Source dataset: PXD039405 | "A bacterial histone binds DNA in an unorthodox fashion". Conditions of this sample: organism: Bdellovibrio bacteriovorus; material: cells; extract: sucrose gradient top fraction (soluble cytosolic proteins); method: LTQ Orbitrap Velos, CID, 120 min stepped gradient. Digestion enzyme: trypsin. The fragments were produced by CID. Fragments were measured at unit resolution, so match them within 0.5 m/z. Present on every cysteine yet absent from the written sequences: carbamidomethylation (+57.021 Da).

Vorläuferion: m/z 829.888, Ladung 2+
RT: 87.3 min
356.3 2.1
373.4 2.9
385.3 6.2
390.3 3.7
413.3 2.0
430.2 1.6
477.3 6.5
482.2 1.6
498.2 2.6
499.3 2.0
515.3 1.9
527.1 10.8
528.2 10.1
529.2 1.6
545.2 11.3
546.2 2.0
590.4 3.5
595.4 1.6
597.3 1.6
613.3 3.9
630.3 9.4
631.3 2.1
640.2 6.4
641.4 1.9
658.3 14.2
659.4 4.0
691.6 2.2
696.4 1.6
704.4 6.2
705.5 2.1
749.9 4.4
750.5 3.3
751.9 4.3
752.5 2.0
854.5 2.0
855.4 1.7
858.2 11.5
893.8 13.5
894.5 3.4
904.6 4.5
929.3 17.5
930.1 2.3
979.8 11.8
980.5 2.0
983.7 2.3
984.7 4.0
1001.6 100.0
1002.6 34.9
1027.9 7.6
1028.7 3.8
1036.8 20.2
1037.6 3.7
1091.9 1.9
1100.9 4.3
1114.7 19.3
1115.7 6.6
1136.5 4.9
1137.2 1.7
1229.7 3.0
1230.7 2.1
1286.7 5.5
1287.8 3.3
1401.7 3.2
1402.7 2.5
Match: CPDGDLPVTNLSGGEK
Confidence: 0.99
Modifications: only the fixed ones
Elemental formula: C68H111N19O27S
Calculated monoisotopic mass: 1657.7618 Da
Share of listed intensity explained: 62%
Backbone bonds with an ion: 12 of 15
Fragment assignments: [(1001.6, "y10"), (1002.6, "y10 isotope"), (1114.7, "y11"), (658.3, "b6"), (545.2, "b5"), (527.1, "b5-H2O"), (630.3, "a6"), (1115.7, "y11 isotope"), (477.3, "y5"), (640.2, "b6-H2O"), (704.4, "y7"), (1286.7, "y13"), (904.6, "y9"), (749.9, "y15²⁺"), (659.4, "b6 isotope"), (390.3, "y4"), (590.4, "y6"), (1287.8, "y13 isotope"), (1401.7, "y14"), (1229.7, "y12"), (1402.7, "y14 isotope"), (983.7, "y10-H2O"), (1230.7, "y12 isotope"), (705.5, "y7 isotope"), (854.5, "b8"), (546.2, "b5 isotope"), (641.4, "b6-H2O isotope"), (430.2, "b4")]